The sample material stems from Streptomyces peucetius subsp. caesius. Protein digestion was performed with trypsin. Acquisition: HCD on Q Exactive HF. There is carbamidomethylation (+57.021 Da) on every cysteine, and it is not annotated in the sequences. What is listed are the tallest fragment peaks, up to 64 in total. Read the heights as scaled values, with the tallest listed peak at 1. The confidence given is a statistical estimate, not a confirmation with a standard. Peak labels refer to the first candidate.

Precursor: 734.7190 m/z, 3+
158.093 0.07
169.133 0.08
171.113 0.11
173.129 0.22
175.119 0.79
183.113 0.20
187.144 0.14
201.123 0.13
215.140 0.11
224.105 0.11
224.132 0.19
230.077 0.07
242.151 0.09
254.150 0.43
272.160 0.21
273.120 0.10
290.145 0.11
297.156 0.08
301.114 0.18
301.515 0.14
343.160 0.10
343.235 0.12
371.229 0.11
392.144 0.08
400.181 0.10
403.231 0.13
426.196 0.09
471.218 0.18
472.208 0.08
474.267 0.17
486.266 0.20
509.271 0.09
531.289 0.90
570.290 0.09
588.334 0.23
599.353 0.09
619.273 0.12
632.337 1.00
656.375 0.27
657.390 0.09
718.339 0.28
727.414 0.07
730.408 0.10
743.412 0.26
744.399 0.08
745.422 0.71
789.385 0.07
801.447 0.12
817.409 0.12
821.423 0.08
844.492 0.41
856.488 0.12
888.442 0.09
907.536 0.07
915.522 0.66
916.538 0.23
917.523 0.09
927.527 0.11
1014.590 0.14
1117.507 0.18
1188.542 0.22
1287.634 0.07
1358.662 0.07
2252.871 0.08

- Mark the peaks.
  632.337,y6
531.289,y5
175.119,y1
745.422,y7
915.522,y9
254.150,LTG-H2O internal
844.492,y8
718.339,b7
1188.542,b13
272.160,LTG internal
301.114,AGGD internal
1117.507,b12
474.267,y4
1014.590,y10
187.144,LT-CO internal
403.231,y3
619.273,b6
817.409,b8
215.140,LT internal
371.229,VLTG internal
171.113,VA internal
290.145,y2
273.120,y2-NH3
343.160,b4
242.151,AVA internal
888.442,b9
472.208,b5
392.144,DEF internal
158.093,y1-NH3
1358.662,b15
1287.634,b14
727.414,y7-H2O
230.077,GGD internal

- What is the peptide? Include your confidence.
  AGVDEFVVAGGDAVAVLTGALDR
Probability correct: 99%